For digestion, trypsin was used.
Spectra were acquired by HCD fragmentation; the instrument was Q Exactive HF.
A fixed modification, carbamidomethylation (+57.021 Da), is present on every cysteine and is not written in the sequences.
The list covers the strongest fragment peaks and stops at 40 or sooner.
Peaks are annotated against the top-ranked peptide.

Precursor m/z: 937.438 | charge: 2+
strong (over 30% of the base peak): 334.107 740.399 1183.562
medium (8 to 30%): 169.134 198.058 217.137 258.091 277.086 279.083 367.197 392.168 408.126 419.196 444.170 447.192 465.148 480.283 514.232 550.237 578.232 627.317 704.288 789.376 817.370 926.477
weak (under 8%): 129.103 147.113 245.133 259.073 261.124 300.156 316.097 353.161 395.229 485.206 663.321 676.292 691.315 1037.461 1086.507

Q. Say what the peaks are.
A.
- 129.103: y1-H2O
- 147.113: y1
- 217.137: a2
- 245.133: b2
- 258.091: internal PC
- 259.073: internal M[Oxidation]E-H2O
- 261.124: internal PY
- 277.086: internal M[Oxidation]E
- 279.083: internal MM[Oxidation]
- 300.156: internal EGI
- 316.097: internal M[Oxidation]EG-H2O
- 334.107: internal M[Oxidation]EG
- 367.197: y3
- 392.168: b3
- 408.126: internal MM[Oxidation]E
- 444.170: internal PCW
- 447.192: internal M[Oxidation]EGI
- 465.148: internal MM[Oxidation]EG
- 480.283: y4
- 514.232: b5-CH4SO
- 550.237: a5
- 578.232: b5
- 627.317: b6-CH4SO
- 663.321: a6
- 691.315: b6
- 704.288: internal PCWPY
- 740.399: y6
- 817.370: internal PCWPYI
- 926.477: y7
- 1086.507: y8
- 1183.562: y9

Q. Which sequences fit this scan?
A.
1) IMM[Oxidation]EGIPCWPYIGYK [0.85]
2) IM[Oxidation]MEGIPCWPYIGYK [0.15]

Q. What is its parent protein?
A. (R)-2-hydroxyisocaproyl-CoA dehydratase alpha subunit (hadB, Q5U924), residues 260 to 274 (not unique: other genes encoding it, 2).

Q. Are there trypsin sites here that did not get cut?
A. No.

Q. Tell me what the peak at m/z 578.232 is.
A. You are looking at b5 at m/z 578.232, which corresponds to the first 5 residues (IMMEG), charge 1+.

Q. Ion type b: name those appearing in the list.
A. b2, b3, b5 and b6.